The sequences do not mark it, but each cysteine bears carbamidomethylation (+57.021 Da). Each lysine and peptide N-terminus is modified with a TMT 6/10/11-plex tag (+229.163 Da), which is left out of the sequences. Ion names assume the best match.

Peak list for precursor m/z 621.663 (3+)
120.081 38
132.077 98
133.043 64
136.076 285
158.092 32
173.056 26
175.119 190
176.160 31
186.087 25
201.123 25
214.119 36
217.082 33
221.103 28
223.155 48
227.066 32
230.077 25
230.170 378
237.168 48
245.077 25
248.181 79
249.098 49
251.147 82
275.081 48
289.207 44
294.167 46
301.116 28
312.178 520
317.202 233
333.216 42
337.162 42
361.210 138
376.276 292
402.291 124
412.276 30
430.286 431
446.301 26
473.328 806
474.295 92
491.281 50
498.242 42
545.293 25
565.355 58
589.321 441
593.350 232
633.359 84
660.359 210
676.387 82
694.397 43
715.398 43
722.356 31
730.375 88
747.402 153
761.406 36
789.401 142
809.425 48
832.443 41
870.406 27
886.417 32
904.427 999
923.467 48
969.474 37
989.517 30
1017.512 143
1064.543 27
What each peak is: 376.276 y1 | 473.328 y2 | 237.168 y2^2 | 633.359 y3 | 747.402 y4 | 361.210 b1 | 474.295 b2 | 589.321 b3 | 660.359 b4 | 789.401 b5 | 904.427 b6 | 1017.512 b7 | 730.375 y4-17 | 886.417 b6-18 | 333.216 a1 | 446.301 a2 | 761.406 a5 | 989.517 a7 | 214.119 VN internal | 217.082 ED-28 internal | 227.066 ED-18 internal | 245.077 ED internal | 275.081 NC internal | 133.043 imm(C(cam)) | 230.170 intact tag
Shortlist:
- MLDAEDLVNCPK, 0.99
Calculated monoisotopic mass: 1861.9684 Da
Matched intensity: 57%
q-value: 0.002
Observed mass: 1861.967 Da

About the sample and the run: Sample conditions: organism: Eulimnogammarus cyaneus; material: whole body; mixed conditions: heat shock (24.6 °C, 24 h), control 6 °C before and after exposition, pooled reference. The protease here was trypsin. Analysis was carried out on Q Exactive. Fragment peaks have been charge-reduced to 1+ wherever their charge could be determined.